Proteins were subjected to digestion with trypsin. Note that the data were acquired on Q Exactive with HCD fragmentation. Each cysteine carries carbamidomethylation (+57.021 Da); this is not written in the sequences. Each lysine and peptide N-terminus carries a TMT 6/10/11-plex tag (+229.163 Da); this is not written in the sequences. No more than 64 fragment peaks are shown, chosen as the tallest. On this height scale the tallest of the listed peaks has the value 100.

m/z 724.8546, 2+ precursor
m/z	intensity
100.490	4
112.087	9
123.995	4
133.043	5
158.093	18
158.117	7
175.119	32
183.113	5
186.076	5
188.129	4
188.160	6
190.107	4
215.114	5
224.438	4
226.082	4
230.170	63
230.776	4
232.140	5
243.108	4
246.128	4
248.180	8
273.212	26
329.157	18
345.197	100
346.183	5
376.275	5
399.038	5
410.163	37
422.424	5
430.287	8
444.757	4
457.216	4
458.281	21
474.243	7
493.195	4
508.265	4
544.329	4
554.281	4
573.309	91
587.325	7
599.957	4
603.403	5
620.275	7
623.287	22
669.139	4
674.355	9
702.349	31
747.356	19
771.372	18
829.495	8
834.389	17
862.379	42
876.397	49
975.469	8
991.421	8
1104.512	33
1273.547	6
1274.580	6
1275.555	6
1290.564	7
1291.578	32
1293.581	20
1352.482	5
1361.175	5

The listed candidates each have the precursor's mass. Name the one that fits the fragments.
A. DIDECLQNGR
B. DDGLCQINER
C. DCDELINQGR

It's A: DIDECLQNGR. Matched b and y fragment ions: 16 for A, 4 for B and 9 for C.

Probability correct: 99%
What each peak is:
b1	345.20
b3	573.31
tag ion	230.17
y7	876.40
b5	862.38
y9	1104.51
y1	175.12
b4	702.35
b2	458.28
y6	747.36
y3-NH3	329.16
y1-NH3	158.09
a5	834.39
R-NH3 immonium	112.09
a4	674.36
y8	991.42
b6	975.47
a2	430.29
y4	474.24
y5	587.33
b9	1274.58
y3	346.18
y2-NH3	215.11
y2	232.14
C(cam) immonium	133.04
int QN	243.11
y4-NH3	457.22